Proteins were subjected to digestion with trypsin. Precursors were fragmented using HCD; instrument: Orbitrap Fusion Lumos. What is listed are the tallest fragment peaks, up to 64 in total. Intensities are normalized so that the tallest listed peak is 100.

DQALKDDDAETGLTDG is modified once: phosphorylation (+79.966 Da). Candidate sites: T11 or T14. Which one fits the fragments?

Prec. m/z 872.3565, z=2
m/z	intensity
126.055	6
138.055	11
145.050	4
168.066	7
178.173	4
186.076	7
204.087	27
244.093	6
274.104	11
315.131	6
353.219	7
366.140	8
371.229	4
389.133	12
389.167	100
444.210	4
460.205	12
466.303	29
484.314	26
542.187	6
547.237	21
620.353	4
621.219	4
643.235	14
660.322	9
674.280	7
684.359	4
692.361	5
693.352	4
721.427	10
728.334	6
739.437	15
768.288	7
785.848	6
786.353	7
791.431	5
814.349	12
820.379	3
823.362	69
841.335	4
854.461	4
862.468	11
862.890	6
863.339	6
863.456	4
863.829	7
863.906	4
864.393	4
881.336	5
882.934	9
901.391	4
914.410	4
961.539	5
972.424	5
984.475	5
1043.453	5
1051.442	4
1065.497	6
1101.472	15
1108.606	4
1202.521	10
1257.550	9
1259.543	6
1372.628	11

Placement on T14 fits y5 at 542.187, b11 at 1202.521 and b13 at 1372.628; placement on T11 does not. The peptide is DQALKDDDAETGLT[+79.9663]DG; the site is T14.

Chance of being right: 0.99
Labelled peaks:
- b2, 244.093
- y3-H3PO4, 274.104
- b3, 315.131
- y5-H3PO4, 444.210
- y5, 542.187
- y6, 643.235
- b14-H3PO4++, 728.334
- b15-H3PO4++, 785.848
- b15-H3PO4++ iso1, 786.353
- precursor-H3PO4++, 823.362
- b8, 901.391
- b9, 972.424
- b10, 1101.472
- b11, 1202.521
- b12, 1259.543
- b13, 1372.628